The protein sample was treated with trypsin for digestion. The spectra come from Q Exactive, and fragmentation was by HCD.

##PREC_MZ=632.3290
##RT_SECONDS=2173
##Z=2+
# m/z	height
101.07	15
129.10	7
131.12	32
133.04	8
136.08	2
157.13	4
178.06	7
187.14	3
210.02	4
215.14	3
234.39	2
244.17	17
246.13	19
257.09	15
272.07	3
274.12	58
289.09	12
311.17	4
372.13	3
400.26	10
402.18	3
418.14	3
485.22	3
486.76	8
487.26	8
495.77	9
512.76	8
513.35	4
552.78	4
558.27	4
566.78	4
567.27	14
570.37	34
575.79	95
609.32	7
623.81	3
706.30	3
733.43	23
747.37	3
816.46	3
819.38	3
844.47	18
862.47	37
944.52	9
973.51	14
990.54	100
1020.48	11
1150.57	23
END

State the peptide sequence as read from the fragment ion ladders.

The precursor is at m/z 632.3290, its charge is 2+, and its neutral mass is 1262.643 Da.

y series, reading in from the C-terminus, initial value water plus a proton (19.018):
y2 244.17: +225.15 = a gap (could be K + P, in either order)
y3 400.26: +156.09 = R
y4 513.35: +113.09 = L/I
y5 570.37: +57.02 = G
y6 733.43: +163.06 = Y
y7 862.47: +129.04 = tentatively E
y8 990.54: +128.07 = Q
y9 1150.57: +160.03 = C(+57.02)
MH+ - last y ion: 113.08 = L/I

b series | from N-terminus | start H+ (1.007):
b2 274.12: +273.11 = a gap (could be C(+57.02) + L/I, or S + W, in either order)
b3 402.18: +128.06 = Q
b ion 1020.48: +618.30 = residues not identified by this step
Final b -> MH+ less water: 225.16 = a gap (could be K + P, in either order)

Sequence with mass gaps: LC[+57.0215]Q<gap 129.04>YGLR<gap 225.15>. Mass does not tell L from I, so L stands for either.

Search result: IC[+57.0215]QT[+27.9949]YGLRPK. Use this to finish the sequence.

129.04 = T[+27.9949] (calculated 129.043)
225.15 = PK (calculated 225.148)
Calculated mass 1262.644 Da; observed 1262.643 Da.

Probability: 0.90
Assigned peaks: immonium Q 101.07, y1-H2O 129.10, immonium C(cam) 133.04, immonium Y 136.08, y2 244.17, a2 246.13, b2 274.12, internal-C[+57.0215]Q 289.09, y3 400.26, b3 402.18, internal-C[+57.0215]QT[+27.9949] 418.14, y8-H2O 2+ 486.76, y8-NH3 2+ 487.26, y8 2+ 495.77, y4 513.35, y9-H2O 2+ 566.78, y9-NH3 2+ 567.27, y5 570.37, y9 2+ 575.79, precursor-NH3 2+ 623.81, y6 733.43, y7-H2O 844.47, y7 862.47, y8-NH3 973.51, y8 990.54, b8 1020.48, y9 1150.57